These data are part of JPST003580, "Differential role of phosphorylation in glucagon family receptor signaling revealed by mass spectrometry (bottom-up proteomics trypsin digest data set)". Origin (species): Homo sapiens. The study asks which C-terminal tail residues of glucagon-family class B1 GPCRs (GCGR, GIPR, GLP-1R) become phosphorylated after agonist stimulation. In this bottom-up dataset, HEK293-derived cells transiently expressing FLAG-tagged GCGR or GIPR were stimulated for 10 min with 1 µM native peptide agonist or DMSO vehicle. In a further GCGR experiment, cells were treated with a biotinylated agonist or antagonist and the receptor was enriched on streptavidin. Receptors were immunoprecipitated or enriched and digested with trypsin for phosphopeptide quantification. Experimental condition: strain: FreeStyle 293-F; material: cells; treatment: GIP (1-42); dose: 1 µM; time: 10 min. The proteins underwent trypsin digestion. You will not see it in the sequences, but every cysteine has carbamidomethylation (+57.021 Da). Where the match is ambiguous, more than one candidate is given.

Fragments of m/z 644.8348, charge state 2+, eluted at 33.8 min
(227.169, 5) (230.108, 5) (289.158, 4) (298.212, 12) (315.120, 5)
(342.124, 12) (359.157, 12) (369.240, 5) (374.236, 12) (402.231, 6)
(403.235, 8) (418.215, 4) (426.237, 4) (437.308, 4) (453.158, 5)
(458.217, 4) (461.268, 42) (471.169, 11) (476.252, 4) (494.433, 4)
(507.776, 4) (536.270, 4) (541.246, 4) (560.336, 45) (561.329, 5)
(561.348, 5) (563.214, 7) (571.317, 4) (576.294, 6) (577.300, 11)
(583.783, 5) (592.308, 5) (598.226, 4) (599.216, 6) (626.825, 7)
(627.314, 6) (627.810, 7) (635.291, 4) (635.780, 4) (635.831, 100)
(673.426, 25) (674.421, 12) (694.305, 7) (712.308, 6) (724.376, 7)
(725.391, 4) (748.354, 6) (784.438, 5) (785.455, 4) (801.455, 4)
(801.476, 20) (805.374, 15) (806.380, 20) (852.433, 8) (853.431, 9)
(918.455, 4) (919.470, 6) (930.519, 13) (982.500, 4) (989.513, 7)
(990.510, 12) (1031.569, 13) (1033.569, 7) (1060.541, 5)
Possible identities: {"QETEQLVSNLK": 0.99}
Modified residues: none
Intensity explained: 50%
Cleavages seen: 7 of 10
From protein: Unconventional myosin-Va (MYO5A, Q9Y4I1)
Protein positions: 1018-1028
Species: Homo sapiens
Neutral mass: 1287.655 Da
Residues the ladder does not order: Q1-E2, N9-K11
Fragment assignments:
(227.169, 5)[unassigned] (230.108, 5)[a_2] (289.158, 4)[unassigned] (298.212, 12)[unassigned] (315.120, 5)[unassigned]
(342.124, 12)[b_3-NH3] (359.157, 12)[b_3] (369.240, 5)[unassigned] (374.236, 12)[y_3] (402.231, 6)[unassigned]
(403.235, 8)[unassigned] (418.215, 4)[unassigned] (426.237, 4)[unassigned] (437.308, 4)[unassigned] (453.158, 5)[unassigned]
(458.217, 4)[unassigned] (461.268, 42)[y_4] (471.169, 11)[b_4-NH3] (476.252, 4)[unassigned] (494.433, 4)[unassigned]
(507.776, 4)[y_9-NH3²⁺] (536.270, 4)[unassigned] (541.246, 4)[unassigned] (560.336, 45)[y_5] (561.329, 5)[unassigned]
(561.348, 5)[unassigned] (563.214, 7)[unassigned] (571.317, 4)[unassigned] (576.294, 6)[unassigned] (577.300, 11)[unassigned]
(583.783, 5)[unassigned] (592.308, 5)[unassigned] (598.226, 4)[unassigned] (599.216, 6)[unassigned] (626.825, 7)[unassigned]
(627.314, 6)[unassigned] (627.810, 7)[unassigned] (635.291, 4)[unassigned] (635.780, 4)[unassigned] (635.831, 100)[p-H2O²⁺]
(673.426, 25)[y_6] (674.421, 12)[unassigned] (694.305, 7)[unassigned] (712.308, 6)[b_6-NH3] (724.376, 7)[unassigned]
(725.391, 4)[unassigned] (748.354, 6)[unassigned] (784.438, 5)[unassigned] (785.455, 4)[unassigned] (801.455, 4)[unassigned]
(801.476, 20)[y_7] (805.374, 15)[unassigned] (806.380, 20)[unassigned] (852.433, 8)[unassigned] (853.431, 9)[unassigned]
(918.455, 4)[unassigned] (919.470, 6)[unassigned] (930.519, 13)[y_8] (982.500, 4)[unassigned] (989.513, 7)[unassigned]
(990.510, 12)[unassigned] (1031.569, 13)[y_9] (1033.569, 7)[unassigned] (1060.541, 5)[unassigned]